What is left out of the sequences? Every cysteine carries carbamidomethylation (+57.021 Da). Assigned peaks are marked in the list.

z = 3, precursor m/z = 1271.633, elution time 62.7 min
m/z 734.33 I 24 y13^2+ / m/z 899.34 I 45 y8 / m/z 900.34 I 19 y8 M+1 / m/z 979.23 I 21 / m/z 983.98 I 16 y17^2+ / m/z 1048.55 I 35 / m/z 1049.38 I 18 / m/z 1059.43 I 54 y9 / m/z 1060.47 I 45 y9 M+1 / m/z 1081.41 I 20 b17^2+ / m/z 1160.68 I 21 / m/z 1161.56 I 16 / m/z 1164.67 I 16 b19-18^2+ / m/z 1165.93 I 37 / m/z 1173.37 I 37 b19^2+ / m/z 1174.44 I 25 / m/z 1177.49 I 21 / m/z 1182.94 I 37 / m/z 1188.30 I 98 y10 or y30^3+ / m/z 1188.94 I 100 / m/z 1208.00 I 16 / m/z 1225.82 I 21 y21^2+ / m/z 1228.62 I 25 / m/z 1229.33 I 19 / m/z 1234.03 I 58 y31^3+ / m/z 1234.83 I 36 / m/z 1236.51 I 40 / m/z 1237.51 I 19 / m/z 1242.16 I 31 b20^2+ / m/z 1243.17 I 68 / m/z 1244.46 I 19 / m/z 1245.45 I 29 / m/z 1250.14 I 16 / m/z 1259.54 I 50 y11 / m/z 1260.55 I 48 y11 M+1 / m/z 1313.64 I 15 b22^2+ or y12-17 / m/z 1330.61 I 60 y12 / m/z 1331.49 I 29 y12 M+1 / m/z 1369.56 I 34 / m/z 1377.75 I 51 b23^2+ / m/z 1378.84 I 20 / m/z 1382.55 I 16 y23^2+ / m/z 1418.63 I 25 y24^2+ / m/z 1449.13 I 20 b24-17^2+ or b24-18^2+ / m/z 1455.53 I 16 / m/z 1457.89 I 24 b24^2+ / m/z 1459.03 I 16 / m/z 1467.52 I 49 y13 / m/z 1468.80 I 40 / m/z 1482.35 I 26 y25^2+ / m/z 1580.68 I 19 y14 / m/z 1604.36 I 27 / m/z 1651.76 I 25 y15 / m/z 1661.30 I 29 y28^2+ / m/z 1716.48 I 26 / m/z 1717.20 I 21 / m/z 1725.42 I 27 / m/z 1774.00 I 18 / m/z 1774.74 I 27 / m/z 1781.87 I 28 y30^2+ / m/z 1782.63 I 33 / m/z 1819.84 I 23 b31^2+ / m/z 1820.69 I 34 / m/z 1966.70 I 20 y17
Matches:
- IHNQNNEQAWKEILKWEALHAAECPCGPSLIR (secure, 99%)
Modified residues: only the fixed ones | Molecular formula: C167H258N50O49S2 | Backbone bonds with an ion: 16 of 31 | Species: Homo sapiens | Precursor neutral mass: 3811.877 Da | Order taken from the database: N3-Q4, N5-E7, W10-K11, E12-K15, W16-E17, A22-E23, P25-I31

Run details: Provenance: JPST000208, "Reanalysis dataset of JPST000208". The analysed material came from Homo sapiens. Sample conditions: material: cultured cells; health: colorectal cancer; mixed cell lines: SW480 (non-metastatic) and SW620 (metastatic). Cleaved with trypsin. Spectra from LTQ Orbitrap Velos. MS2 resolution: low (0.5 m/z tolerance).